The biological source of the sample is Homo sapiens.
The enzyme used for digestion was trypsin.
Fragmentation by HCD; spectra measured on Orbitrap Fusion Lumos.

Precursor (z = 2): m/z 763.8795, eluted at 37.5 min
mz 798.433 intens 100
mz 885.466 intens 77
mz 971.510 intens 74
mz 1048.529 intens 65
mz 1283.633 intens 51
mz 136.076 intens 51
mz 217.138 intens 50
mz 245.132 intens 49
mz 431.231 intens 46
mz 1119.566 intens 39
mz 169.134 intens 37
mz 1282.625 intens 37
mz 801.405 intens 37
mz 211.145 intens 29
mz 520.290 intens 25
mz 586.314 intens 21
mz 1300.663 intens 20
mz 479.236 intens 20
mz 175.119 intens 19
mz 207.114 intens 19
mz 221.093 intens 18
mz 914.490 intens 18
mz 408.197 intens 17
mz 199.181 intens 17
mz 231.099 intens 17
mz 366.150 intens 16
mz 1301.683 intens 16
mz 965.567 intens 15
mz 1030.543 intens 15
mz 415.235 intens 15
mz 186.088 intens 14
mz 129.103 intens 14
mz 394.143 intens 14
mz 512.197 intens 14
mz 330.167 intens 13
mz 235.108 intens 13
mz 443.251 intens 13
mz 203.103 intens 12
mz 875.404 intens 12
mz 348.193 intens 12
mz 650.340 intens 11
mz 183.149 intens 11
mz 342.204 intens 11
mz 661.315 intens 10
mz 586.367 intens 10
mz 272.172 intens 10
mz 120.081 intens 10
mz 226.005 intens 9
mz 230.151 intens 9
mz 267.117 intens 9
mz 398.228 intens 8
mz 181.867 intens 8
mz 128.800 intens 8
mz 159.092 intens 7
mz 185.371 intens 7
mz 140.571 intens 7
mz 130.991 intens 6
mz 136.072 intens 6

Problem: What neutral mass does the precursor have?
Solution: Computed: 1525.744 Da. Method: (m/z − 1.00728) × 2.

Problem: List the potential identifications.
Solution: LMYAYSPLNAMPR
How sure: very high

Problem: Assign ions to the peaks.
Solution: 136.076 is Y immonium | 175.119 is y1 | 183.149 is internal-PL-CO | 186.088 is internal-NA | 207.114 is internal-YA-CO | 211.145 is internal-PL | 217.138 is a2 | 235.108 is internal-YA | 245.132 is b2 | 272.172 is y2 | 366.150 is internal-MYA | 408.197 is b3 | 479.236 is b4 | 798.433 is y7 | 885.466 is y8 | 1048.529 is y9 | 1119.566 is y10 | 1282.625 is y11 | 1283.633 is y11 M+1

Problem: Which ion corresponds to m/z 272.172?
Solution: The peak at m/z 272.172 is the ion y2, which here means the last 2 residues (PR), charge 1+.

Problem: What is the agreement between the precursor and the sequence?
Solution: That is an error of +1.5 ppm, since the calculated m/z is 763.8783.

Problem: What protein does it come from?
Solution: Histone-lysine N-methyltransferase SETD5 (SETD5, Q9C0A6), residues 983 to 995.

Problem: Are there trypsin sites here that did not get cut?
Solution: No site was missed.